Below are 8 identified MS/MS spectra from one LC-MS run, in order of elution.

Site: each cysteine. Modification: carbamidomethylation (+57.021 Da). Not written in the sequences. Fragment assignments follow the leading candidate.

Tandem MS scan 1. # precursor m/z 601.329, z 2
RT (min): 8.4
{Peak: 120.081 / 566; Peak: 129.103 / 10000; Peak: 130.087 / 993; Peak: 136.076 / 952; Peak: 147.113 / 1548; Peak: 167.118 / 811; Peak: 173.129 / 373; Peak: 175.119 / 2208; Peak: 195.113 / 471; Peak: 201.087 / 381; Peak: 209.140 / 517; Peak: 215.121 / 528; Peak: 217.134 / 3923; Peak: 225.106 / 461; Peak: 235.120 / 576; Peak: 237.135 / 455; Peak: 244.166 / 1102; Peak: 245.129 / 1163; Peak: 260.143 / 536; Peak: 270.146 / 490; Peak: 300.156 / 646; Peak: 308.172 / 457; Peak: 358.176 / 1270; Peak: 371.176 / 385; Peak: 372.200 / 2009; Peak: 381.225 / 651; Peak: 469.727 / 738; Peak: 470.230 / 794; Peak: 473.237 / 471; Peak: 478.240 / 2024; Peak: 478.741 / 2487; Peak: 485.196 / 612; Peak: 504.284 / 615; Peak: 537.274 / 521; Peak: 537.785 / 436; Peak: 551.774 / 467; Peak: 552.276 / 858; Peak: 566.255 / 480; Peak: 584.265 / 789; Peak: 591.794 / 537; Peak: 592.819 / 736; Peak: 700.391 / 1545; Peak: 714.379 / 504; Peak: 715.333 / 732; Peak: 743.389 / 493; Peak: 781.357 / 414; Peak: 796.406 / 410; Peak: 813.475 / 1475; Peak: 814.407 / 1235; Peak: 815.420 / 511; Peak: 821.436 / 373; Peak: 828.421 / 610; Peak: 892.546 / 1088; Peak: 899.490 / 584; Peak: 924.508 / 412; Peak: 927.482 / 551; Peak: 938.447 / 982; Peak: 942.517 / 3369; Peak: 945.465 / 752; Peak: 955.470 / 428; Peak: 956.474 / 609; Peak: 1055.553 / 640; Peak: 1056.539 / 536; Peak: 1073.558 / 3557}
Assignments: 129.103: y1-18 | 130.087: y1-17 | 136.076: Y immonium | 147.113: y1 | 260.143: b2 | 371.176: b3-18 | 381.225: y3 | 592.819: prec-17^2+ | 700.391: y5 | 813.475: y6 | 821.436: b6 | 924.508: y7-18 | 942.517: y7 | 1055.553: b8 | 1056.539: y8-17 | 1073.558: y8
Leading candidate: KMEIYRPHK
Confidence in the match: high
Next best: nothing close
Molecular formula: C54H88N16O13S | Precursor neutral mass: 1200.643 Da | Residues the ladder does not order: Y5-R6, P7-H8

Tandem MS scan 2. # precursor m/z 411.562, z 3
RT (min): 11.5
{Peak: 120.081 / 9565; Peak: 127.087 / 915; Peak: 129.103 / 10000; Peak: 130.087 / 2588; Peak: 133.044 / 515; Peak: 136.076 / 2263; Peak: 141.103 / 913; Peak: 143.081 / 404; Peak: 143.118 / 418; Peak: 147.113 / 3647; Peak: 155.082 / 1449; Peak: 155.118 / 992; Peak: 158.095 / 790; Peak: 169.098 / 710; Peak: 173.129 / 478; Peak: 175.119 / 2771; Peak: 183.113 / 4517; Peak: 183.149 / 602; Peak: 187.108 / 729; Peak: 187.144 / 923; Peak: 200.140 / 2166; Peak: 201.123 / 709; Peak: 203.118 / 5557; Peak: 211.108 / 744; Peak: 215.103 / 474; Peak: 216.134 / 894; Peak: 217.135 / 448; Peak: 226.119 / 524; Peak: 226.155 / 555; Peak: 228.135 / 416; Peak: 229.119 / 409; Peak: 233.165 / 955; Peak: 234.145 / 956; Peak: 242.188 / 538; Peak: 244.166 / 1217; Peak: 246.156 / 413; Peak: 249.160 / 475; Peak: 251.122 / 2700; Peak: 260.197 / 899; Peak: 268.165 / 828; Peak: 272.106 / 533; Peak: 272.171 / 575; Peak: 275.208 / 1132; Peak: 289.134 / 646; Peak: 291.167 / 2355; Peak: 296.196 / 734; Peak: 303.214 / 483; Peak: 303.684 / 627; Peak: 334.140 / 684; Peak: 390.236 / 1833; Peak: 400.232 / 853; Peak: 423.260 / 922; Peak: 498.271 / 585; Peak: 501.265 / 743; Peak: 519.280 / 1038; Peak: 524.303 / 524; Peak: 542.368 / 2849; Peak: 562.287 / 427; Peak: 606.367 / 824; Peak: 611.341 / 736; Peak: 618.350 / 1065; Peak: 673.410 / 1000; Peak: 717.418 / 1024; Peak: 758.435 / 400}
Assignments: 129.103: y1-18 | 130.087: y1-17 | 133.044: C(cam) immonium | 147.113: y1 | 187.108: y4-17^2+ | 200.140: a2 | 211.108: b2-17 | 216.134: y2-18 | 228.135: b2 | 234.145: y2 | 291.167: y3 | 390.236: y4 | 423.260: y8^2+ | 501.265: y5-18 | 519.280: y5 | 618.350: y6 | 717.418: y7
Leading candidate: NICKVVEVGSK
Confidence in the match: high
Next best: nothing close
Molecular formula: C52H93N15O17S | Species: Homo sapiens | Precursor neutral mass: 1231.664 Da | Residues the ladder does not order: N1-I2

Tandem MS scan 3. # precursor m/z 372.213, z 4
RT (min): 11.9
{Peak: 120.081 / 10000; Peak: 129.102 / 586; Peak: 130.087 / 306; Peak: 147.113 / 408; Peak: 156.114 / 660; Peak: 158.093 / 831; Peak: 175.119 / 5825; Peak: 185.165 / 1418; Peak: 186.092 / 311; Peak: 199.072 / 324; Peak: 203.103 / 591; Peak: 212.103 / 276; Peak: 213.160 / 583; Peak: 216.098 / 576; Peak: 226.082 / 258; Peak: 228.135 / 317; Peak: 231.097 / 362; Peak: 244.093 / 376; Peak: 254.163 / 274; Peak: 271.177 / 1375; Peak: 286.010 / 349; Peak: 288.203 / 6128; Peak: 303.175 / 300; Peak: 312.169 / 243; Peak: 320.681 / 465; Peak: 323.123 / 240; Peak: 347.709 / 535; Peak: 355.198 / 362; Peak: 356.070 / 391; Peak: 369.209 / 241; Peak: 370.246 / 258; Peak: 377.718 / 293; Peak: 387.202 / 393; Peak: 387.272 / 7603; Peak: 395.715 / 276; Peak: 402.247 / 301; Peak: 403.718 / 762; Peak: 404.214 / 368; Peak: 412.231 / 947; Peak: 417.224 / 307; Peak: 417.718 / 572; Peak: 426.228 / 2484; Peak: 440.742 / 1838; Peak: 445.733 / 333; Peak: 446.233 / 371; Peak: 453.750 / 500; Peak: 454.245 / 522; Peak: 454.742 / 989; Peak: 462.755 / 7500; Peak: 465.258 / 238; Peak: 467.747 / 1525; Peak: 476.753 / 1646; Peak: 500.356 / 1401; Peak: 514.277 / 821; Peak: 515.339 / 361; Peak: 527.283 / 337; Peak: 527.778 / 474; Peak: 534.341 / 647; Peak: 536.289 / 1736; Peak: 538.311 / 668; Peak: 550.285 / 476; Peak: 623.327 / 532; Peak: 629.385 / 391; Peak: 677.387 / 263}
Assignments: 120.081: F immonium | 158.093: y1-17 | 175.119: y1 | 185.165: internal-VI-28 | 203.103: a2 | 212.103: internal-PN | 213.160: internal-VI | 216.098: internal-NT | 231.097: b2 | 254.163: internal-RP | 271.177: y2-17 | 288.203: y2 | 312.169: b5-17^2+ | 320.681: b5^2+ | 369.209: b6^2+ | 370.246: y3-17 | 387.202: b3 | 387.272: y3 | 417.224: b7-18^2+ | 417.718: b7-17^2+ | 426.228: b7^2+ | 465.258: internal-PRPN | 467.747: b8-18^2+ | 476.753: b8^2+ | 534.341: y4 | 550.285: b9^2+ | 623.327: b5-17
Leading candidate: TERPRPNTFVIR
Confidence in the match: high
Next best: nothing close
Molecular formula: C65H108N22O18 | Species: Homo sapiens | Precursor neutral mass: 1484.823 Da | Residues the ladder does not order: T1-E2, P4-R5

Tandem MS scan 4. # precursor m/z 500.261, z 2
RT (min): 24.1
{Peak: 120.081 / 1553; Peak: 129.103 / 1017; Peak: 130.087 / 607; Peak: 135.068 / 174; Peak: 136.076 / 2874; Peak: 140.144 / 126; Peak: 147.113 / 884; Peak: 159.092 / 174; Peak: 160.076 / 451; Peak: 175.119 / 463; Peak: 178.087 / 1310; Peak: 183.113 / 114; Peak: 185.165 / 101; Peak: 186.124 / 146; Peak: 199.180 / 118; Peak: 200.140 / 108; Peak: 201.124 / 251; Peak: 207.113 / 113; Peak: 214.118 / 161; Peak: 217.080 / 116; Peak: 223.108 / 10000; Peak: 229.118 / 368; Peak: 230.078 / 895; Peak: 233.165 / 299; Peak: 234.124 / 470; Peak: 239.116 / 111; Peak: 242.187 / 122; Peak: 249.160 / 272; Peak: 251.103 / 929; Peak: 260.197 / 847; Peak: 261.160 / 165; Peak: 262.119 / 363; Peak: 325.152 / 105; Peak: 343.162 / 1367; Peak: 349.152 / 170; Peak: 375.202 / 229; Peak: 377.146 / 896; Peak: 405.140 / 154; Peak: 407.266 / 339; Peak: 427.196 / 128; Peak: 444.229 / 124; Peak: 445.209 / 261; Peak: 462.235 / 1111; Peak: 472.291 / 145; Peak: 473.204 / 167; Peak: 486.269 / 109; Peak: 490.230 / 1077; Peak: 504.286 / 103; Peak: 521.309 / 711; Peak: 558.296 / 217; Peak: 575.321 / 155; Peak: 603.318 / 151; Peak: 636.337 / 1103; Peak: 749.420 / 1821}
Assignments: 120.081: F immonium | 129.103: y1-18 | 130.087: y1-17 | 136.076: Y immonium | 147.113: y1 | 201.124: internal-LD-28 | 223.108: a2 | 229.118: internal-LD | 230.078: internal-DN | 234.124: internal-NF-28 | 242.187: y2-18 | 251.103: b2 | 260.197: y2 | 261.160: y4^2+ | 262.119: internal-NF | 343.162: internal-LDN | 375.202: internal-NFI | 377.146: internal-DNF | 407.266: y3 | 490.230: internal-LDNF | 504.286: y4-17 | 521.309: y4 | 636.337: y5 | 749.420: y6
Leading candidate: SYLDNFIK
Confidence in the match: high
Next best: nothing close
Molecular formula: C47H70N10O14 | Species: Homo sapiens | Precursor neutral mass: 998.507 Da | Residues the ladder does not order: S1-Y2

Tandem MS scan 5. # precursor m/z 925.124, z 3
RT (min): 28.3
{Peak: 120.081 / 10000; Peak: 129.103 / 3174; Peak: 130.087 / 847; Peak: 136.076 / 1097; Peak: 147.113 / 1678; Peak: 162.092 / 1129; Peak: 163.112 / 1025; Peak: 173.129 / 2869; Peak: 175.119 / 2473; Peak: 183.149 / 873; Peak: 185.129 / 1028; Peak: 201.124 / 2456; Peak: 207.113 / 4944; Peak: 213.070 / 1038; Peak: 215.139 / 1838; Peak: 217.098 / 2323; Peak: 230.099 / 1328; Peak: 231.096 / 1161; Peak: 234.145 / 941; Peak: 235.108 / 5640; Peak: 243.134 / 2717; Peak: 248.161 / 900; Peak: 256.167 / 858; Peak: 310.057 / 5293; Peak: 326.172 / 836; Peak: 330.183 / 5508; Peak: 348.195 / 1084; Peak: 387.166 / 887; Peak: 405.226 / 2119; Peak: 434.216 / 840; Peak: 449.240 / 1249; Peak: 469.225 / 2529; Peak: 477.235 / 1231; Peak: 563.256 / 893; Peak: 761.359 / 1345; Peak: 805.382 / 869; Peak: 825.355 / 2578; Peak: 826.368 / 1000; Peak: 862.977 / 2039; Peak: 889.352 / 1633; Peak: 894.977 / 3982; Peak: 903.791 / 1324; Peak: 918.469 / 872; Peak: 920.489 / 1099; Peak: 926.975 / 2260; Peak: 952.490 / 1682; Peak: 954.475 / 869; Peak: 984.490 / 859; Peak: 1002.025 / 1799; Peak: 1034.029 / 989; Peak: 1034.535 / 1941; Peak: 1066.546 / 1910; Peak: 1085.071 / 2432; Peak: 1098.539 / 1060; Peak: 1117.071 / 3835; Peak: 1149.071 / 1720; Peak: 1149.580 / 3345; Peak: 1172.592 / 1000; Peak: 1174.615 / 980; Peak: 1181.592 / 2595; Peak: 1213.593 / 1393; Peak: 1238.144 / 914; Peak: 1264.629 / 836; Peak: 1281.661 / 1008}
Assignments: 120.081: F immonium | 175.119: y1 | 207.113: a2 | 217.098: b2-18 | 235.108: b2 | 330.183: b3-18 | 348.195: b3 | 405.226: y3-64 | 449.240: a4 | 469.225: y3 | 477.235: b4 | 825.355: y7-64 | 889.352: y7 | 894.977: y15-64^2+ | 903.791: prec-64^3+ | 918.469: y15-17^2+ | 926.975: y15^2+ | 952.490: y16-64^2+ | 984.490: y16^2+ | 1002.025: y17-64^2+ | 1034.029: y17^2+ | 1034.535: y17^2+ isotope | 1066.546: y18-64^2+ | 1098.539: y18^2+ | 1117.071: y19-64^2+ | 1149.071: y19^2+ | 1149.580: y19^2+ isotope | 1172.592: b10-18 | 1181.592: y20-64^2+ | 1213.593: y20^2+
Leading candidate: FSLETEVDLRKPLENLGM(+15.99)TDM(+15.99)FR
Confidence in the match: fairly high
Next best: nothing close
Molecular formula: C120H193N31O40S2 | Species: Homo sapiens | Precursor neutral mass: 2772.350 Da | Residues the ladder does not order: F1-S2, L9-L16, G17-D20, M21-F22

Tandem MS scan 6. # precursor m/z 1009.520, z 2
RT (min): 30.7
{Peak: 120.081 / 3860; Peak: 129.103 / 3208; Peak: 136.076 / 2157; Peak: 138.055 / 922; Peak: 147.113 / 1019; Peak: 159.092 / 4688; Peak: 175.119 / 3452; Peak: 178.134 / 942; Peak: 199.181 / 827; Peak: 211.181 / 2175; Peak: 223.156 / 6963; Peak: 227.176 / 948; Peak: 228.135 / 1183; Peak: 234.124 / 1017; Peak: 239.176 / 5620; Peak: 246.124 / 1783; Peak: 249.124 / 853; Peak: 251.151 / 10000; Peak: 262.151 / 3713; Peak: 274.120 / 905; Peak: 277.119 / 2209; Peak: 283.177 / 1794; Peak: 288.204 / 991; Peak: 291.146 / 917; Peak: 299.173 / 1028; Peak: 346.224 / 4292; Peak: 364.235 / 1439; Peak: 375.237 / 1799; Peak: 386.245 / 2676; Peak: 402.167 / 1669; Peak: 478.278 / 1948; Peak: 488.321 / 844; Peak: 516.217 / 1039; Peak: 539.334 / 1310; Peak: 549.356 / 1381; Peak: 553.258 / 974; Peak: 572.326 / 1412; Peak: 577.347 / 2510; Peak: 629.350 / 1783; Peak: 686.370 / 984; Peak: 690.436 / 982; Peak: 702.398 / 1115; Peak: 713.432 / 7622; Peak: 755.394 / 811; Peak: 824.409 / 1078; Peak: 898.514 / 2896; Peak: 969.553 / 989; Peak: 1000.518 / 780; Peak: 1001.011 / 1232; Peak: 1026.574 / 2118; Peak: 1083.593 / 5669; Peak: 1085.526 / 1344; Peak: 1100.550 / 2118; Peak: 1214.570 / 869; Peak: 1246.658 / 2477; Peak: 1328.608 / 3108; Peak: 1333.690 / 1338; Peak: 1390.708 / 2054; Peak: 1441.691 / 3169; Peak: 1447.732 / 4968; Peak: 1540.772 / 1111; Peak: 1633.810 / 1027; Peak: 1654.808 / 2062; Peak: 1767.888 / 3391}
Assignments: 120.081: F immonium | 175.119: y1 | 223.156: a2 | 251.151: b2 | 346.224: b3-18 | 364.235: b3 | 478.278: b4 | 553.258: y4 | 577.347: b5 | 690.436: b6 | 824.409: y7 | 1000.518: prec-18^2+ | 1001.011: prec-17^2+ | 1085.526: y9 | 1214.570: y10 | 1328.608: y11 | 1441.691: y12 | 1540.772: y13 | 1654.808: y14 | 1767.888: y15
Leading candidate: HLLNVINENFGTLAFCR
Confidence in the match: high
Next best: nothing close
Molecular formula: C90H140N26O25S | Species: Homo sapiens | Precursor neutral mass: 2017.025 Da | Residues the ladder does not order: H1-L2, N9-F10, G11-L13, A14-C16

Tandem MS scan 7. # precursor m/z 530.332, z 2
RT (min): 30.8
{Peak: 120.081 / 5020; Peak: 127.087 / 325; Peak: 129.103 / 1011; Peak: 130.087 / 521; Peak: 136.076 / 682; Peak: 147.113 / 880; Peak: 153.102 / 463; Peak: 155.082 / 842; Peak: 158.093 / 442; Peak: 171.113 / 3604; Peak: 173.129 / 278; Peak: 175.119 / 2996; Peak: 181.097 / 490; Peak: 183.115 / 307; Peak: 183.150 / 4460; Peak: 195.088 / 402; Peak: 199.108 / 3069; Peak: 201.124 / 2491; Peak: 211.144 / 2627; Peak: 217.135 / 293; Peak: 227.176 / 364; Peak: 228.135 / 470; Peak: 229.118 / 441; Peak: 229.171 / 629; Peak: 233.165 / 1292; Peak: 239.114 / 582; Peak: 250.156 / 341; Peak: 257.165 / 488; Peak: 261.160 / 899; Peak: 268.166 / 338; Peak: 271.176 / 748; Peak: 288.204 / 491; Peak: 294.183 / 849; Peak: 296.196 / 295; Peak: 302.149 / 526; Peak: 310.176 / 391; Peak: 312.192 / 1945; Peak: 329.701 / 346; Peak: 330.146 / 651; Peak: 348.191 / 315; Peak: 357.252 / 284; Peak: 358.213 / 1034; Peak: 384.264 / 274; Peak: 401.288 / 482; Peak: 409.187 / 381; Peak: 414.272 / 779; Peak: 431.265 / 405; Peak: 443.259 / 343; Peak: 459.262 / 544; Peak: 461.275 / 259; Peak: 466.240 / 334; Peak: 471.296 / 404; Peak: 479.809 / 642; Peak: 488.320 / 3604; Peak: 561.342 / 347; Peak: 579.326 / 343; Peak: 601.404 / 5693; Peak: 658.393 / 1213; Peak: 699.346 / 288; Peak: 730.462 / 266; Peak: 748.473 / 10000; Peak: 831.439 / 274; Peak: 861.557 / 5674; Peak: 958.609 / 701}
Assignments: 120.081: F immonium | 158.093: y1-17 | 171.113: a2 | 173.129: internal-IS-28 | 175.119: y1 | 181.097: b2-18 | 183.115: internal-IS-18 | 183.150: internal-PL-28 | 199.108: b2 | 201.124: internal-IS | 211.144: internal-PL | 227.176: internal-LL | 233.165: internal-LF-28 | 261.160: internal-LF | 271.176: y2-17 | 288.204: y2 | 294.183: b3-18 | 312.192: b3 | 348.191: internal-FIS | 358.213: internal-PLF | 384.264: y3-17 | 401.288: y3 | 431.265: a4 | 459.262: b4 | 461.275: internal-LFIS | 471.296: y4-17 | 479.809: y8^2+ | 488.320: y4 | 601.404: y5 | 730.462: y6-18 | 748.473: y6 | 861.557: y7 | 958.609: y8
Leading candidate: TPLFISLLR
Confidence in the match: high
Next best: nothing close
Molecular formula: C51H86N12O12 | Species: Homo sapiens | Precursor neutral mass: 1058.649 Da | Residues the ladder does not order: none

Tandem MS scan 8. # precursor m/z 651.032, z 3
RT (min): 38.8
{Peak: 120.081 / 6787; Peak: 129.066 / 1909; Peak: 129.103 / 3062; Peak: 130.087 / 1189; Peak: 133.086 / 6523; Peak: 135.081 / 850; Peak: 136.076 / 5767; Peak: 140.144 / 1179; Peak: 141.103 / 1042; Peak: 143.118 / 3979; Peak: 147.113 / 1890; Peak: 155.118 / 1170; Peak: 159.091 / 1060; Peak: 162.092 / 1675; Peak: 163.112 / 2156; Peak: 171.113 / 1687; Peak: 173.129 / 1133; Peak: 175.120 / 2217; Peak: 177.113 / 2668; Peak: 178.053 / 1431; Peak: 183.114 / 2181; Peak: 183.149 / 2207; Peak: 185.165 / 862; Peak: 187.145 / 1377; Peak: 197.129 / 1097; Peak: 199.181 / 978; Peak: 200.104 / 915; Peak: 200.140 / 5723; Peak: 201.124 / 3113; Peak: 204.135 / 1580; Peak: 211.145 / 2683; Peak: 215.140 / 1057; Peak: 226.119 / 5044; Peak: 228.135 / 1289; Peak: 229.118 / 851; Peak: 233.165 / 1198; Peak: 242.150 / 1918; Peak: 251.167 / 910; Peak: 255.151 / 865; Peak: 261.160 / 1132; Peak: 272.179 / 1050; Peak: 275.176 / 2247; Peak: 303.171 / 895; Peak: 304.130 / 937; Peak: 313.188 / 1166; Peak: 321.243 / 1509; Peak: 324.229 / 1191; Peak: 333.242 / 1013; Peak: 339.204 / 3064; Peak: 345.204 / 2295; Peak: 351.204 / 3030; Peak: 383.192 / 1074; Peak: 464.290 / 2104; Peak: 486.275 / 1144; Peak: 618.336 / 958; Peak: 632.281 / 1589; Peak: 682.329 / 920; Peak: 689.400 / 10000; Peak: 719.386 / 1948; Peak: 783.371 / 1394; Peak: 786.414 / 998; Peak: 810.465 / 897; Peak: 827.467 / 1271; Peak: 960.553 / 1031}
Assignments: 120.081: F immonium | 129.103: y1-18 | 130.087: y1-17 | 136.076: Y immonium | 143.118: a2 | 147.113: y1 | 171.113: b2 | 204.135: y2 | 313.188: internal-LQA | 339.204: internal-IPQ | 345.204: y6^2+ | 351.204: y3 | 464.290: y4 | 486.275: internal-PQIF | 689.400: y6 | 960.553: y9
Leading candidate: GLMTLQALYGTIPQIFGK
Confidence in the match: fairly high
Next best: nothing close
Molecular formula: C91H147N21O24S | Species: Homo sapiens | Precursor neutral mass: 1950.074 Da | Residues the ladder does not order: G1-L2, M3-Y9, G10-I12, P13-Q14

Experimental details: Sample origin: Homo sapiens. Recorded for this sample: strain: Panc-1; material: pancreatic ductal adenocarcinoma cells; treatment: pull-down with bait Flag-PAI-1; extract: anti-Flag immunoprecipitate. The proteins had been digested by trypsin. Fragment spectra were generated by HCD and measured on Q Exactive Plus.